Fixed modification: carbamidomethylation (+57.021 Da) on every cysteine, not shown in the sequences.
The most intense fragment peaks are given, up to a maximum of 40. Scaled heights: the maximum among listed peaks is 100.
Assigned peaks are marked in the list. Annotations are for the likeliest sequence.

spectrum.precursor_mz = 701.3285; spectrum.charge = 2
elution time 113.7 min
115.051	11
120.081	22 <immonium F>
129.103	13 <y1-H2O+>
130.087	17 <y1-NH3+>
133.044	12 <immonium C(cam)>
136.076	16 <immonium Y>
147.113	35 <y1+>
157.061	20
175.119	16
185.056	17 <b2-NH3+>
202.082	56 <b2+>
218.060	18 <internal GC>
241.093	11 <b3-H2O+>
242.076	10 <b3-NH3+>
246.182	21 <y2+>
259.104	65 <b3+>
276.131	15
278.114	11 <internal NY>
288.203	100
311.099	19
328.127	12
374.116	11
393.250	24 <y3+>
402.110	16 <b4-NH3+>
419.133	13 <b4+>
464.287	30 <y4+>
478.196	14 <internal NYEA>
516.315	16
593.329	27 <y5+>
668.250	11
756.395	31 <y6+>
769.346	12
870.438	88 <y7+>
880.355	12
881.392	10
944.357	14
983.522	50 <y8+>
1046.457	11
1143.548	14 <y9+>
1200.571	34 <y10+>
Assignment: SNGCINYEAFVK
Assignment confidence: 0.99
Could also be: none
Molecular formula: C61H92N16O20S
Calculated mass: 1400.6395 Da
Bonds covered: 10 of 11
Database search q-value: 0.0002
Observed mass: 1400.642 Da
Termini: one end was not made by the enzyme
Order not fixed by the main ion series: S1-N2

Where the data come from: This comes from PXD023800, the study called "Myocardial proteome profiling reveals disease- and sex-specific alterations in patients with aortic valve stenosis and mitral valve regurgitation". The sample was prepared from Homo sapiens. The sample: run type: pooled QC; method: Q Exactive HF-X, label-free data-dependent acquisition, unfractionated. Proteolysis: trypsin. The method of fragmentation was HCD.